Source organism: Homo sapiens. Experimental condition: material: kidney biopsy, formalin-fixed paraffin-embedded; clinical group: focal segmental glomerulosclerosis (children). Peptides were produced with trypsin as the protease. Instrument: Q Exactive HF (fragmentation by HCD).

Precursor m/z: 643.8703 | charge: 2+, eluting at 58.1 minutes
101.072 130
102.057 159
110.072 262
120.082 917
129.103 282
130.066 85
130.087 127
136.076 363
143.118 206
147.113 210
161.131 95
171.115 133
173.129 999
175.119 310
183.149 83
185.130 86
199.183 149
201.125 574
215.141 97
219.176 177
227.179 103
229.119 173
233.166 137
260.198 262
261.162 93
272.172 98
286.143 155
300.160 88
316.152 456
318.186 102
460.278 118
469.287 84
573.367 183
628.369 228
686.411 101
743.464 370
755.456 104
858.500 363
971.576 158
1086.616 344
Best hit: SLDLDGIIAE[Methyl]VK
Posterior probability: 0.45
Lower-ranked matches: SLDLDGIIAEVK[Methyl] (confidence 0.15)
Observed mass: 1285.726 Da
Fragment ions, assuming the first: 129.103: y1-H2O | 130.087: y1-NH3 | 143.118: internal GI-CO | 147.113: y1 | 171.115: internal GI | 173.129: a2 | 185.130: internal IA | 201.125: b2 | 229.119: internal LD | 286.143: internal LDG | 316.152: b3 | 460.278: y4 | 573.367: y5 | 743.464: y7 | 858.500: y8 | 971.576: y9 | 1086.616: y10